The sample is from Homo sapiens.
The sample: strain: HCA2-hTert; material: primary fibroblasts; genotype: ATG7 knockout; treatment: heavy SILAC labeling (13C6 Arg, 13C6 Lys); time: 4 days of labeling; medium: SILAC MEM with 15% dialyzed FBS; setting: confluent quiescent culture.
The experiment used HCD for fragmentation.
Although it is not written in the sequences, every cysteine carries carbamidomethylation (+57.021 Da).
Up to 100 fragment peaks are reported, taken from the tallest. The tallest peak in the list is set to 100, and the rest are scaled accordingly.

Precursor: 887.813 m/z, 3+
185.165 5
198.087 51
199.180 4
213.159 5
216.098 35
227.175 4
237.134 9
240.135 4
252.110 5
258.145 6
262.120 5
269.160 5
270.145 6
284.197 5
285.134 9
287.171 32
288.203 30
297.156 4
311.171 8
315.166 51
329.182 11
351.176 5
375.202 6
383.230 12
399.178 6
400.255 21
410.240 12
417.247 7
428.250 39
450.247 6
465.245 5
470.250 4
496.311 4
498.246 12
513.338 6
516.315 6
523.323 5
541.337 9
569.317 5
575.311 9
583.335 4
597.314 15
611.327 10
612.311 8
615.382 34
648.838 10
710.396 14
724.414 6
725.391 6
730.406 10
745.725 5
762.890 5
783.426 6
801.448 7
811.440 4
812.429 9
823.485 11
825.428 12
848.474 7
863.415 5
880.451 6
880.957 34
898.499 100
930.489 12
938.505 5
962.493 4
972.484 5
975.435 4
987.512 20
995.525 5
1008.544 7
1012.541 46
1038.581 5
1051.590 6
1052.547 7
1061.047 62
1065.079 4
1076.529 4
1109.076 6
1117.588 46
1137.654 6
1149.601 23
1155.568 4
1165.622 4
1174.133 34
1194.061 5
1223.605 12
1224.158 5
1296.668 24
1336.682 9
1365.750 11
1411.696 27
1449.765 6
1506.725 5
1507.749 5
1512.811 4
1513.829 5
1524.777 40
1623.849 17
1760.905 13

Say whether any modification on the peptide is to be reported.
Negative.

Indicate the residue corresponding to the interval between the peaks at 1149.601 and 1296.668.
The gap is 147.067, which matches phenylalanine (F), residue mass 147.068.

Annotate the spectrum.
288.203 = y2, 417.247 = y3, 516.315 = y4, 615.382 = y5, 730.406 = y6, 801.448 = y7, 898.499 = y8, 1012.541 = y9, 1149.601 = y10, 1296.668 = y11, 648.838 = y11^2, 1411.696 = y12, 1524.777 = y13, 762.890 = y13^2, 1623.849 = y14, 812.429 = y14^2, 1760.905 = y15, 880.957 = y15^2, 930.489 = y16^2, 987.512 = y17^2, 1061.047 = y18^2, 1117.588 = y19^2, 1174.133 = y20^2, 216.098 = b3, 315.166 = b4, 428.250 = b5, 541.337 = b6, 1038.581 = b10, 1365.750 = b13, 1512.811 = b14, 1507.749 = y13-NH3, 1109.076 = y19-NH3^2, 1165.622 = y20-NH3^2, 198.087 = b3-H2O, 297.156 = b4-H2O, 410.240 = b5-H2O, 523.323 = b6-H2O, 287.171 = a4, 400.255 = a5, 513.338 = a6, 185.165 = int(VL-CO), 199.180 = int(LI-CO), 213.159 = int(VL), 227.175 = int(LI), 237.134 = int(VH), 240.135 = int(SAV-H2O), 252.110 = int(HN), 258.145 = int(SAV), 262.120 = int(FN), 284.197 = int(AVL), 285.134 = int(FH), 351.176 = int(NVH), 375.202 = int(IFN), 399.178 = int(FHN), 450.247 = int(NVHV), 465.245 = int(HVID), 498.246 = int(FNVH)

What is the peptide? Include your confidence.
GSAVLIFNVHVIDFHNPADVVEIR [secure, 99%]

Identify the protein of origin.
Peptidyl-prolyl cis-trans isomerase FKBP10 (FKBP10, Q96AY3), residues 360 to 383.

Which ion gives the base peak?
m/z 898.499 = y8; the last 8 residues (PADVVEIR), charge 1+.